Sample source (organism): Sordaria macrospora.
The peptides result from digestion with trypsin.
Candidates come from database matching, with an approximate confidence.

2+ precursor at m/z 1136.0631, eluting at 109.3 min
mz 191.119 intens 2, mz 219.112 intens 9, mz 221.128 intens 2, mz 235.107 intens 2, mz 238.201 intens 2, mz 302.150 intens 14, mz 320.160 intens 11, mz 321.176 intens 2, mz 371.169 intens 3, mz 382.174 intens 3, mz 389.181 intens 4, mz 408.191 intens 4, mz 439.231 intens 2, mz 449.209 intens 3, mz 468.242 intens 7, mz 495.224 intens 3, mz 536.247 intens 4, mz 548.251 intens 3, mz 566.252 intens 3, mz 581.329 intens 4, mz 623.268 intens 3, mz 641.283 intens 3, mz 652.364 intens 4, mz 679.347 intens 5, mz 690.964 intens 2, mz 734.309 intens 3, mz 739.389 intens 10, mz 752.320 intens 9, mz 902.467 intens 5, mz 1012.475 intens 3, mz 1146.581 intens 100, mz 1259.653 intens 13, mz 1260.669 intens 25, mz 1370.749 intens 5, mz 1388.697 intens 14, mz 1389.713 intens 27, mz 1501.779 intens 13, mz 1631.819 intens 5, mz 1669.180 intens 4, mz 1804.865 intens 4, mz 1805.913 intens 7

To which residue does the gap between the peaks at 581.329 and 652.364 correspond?
The residue matching the gap of 71.035 is alanine (A), residue mass 71.037.

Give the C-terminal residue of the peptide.
K, lysine.

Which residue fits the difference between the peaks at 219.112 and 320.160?
The residue matching the gap of 101.048 is threonine (T), residue mass 101.048.

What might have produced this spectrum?
FATFSSEIELPFYSALFSSK 99%

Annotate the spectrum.
191.119: a2; 219.112: b2; 235.107: FS internal; 302.150: b3-H2O; 320.160: b3; 321.176: y3; 408.191: PFY internal; 468.242: y4; 495.224: PFYS internal; 536.247: b5-H2O; 581.329: y5; 641.283: b6; 652.364: y6; 679.347: PFYSAL internal; 739.389: y7; 752.320: b7-H2O; 902.467: y8; 1012.475: b9; 1146.581: y10; 1259.653: y11; 1388.697: y12; 1501.779: y13; 1804.865: y16